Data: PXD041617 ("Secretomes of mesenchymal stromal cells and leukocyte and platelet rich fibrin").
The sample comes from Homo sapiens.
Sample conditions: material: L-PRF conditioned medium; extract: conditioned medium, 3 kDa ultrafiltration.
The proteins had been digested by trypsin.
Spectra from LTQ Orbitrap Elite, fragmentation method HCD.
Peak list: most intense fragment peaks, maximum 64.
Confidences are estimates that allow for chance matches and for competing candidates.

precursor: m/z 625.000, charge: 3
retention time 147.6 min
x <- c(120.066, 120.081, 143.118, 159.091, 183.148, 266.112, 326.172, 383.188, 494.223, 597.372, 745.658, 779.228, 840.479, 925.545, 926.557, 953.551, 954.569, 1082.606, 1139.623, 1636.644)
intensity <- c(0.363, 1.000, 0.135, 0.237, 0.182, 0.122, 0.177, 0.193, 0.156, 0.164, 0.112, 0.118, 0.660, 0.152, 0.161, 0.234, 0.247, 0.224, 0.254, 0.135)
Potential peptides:
1. LIRDVWGIEGPIDAAFT (confidence 0.90)
Calculated monoisotopic mass: 1871.9781 Da
Bonds covered: 6 of 16
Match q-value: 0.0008
From protein: Vitronectin (VTN, P04004)
Location: 195-211
Organism: Homo sapiens
Neutral mass: 1871.978 Da
Peptide ends: one end was not made by the enzyme
Order taken from the database: L1-V5, W6-G7, P11-F16
Marked peaks:
120.081 → imm. F
840.479 → b_7
120.066 → y_1
1139.623 → b_10
159.091 → imm. W
953.551 → b_8
1082.606 → b_9
326.172 → int. PID
597.372 → b_5